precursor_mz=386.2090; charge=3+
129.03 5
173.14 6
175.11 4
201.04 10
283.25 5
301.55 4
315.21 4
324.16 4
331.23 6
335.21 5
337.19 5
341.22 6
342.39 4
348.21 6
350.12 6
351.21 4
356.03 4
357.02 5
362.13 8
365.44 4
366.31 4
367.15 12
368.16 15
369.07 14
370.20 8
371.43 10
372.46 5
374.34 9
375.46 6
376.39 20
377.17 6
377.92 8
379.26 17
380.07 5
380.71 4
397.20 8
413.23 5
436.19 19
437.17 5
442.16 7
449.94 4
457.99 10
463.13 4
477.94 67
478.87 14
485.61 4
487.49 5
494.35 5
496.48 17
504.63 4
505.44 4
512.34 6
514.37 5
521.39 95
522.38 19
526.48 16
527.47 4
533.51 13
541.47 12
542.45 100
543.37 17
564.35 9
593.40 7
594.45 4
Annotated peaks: 477.94 [y9²⁺], 541.47 [b6]
What it could be:
1. AMAAVPQDVVR (70%)
2. other (30%)

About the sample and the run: Digestion protease: trypsin. Recorded with CID fragmentation (instrument: LTQ Orbitrap Elite). Fragment m/z values are accurate only to about 0.5.